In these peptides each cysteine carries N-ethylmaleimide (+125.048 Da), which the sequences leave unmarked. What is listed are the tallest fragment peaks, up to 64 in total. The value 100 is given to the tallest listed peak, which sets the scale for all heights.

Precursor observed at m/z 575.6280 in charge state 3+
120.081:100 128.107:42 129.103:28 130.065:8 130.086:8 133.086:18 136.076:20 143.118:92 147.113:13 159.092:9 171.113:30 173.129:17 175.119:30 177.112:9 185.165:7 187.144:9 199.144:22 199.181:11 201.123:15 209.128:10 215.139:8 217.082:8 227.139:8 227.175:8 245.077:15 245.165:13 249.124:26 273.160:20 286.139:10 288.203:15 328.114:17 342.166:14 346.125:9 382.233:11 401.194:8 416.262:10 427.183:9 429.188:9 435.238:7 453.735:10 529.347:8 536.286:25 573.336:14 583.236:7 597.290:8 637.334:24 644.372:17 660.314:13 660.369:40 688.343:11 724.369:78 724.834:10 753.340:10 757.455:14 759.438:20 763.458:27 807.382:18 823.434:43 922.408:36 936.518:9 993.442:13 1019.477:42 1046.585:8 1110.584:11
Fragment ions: 143.118 (a2), 171.113 (b2), 175.119 (y1), 286.139 (b3), 288.203 (y2), 328.114 (internal-DET-H2O), 346.125 (internal-DET), 435.238 (y3), 536.286 (y4), 573.336 (y5-CH4SO), 597.290 (b6-H2O), 637.334 (y5), 660.369 (y6-CH4SO), 724.369 (y6), 759.438 (y7-CH4SO), 823.434 (y7), 936.518 (y8), 1046.585 (y10-CH4SO), 1110.584 (y10)
Potential peptides:
#1 GIDETVSSIVSTTM[Oxidation]IR (confidence 0.99)
Modifications: oxidation on M14 | Calculated monoisotopic mass: 1723.8662 Da | Error: -2.3 ppm | Share of listed intensity explained: 40% | Bonds covered: 11 of 15 | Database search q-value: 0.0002 | Precursor neutral mass: 1723.862 Da | Residues the ladder does not order: G1-I2, E4-V6

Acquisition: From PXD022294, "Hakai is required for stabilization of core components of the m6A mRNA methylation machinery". The sample was sourced from Drosophila melanogaster. Experimental condition: strain: S2R+; material: cells; genotype: control knockdown (lacZ dsRNA). Enzyme: trypsin. Acquisition: HCD on Q Exactive Plus.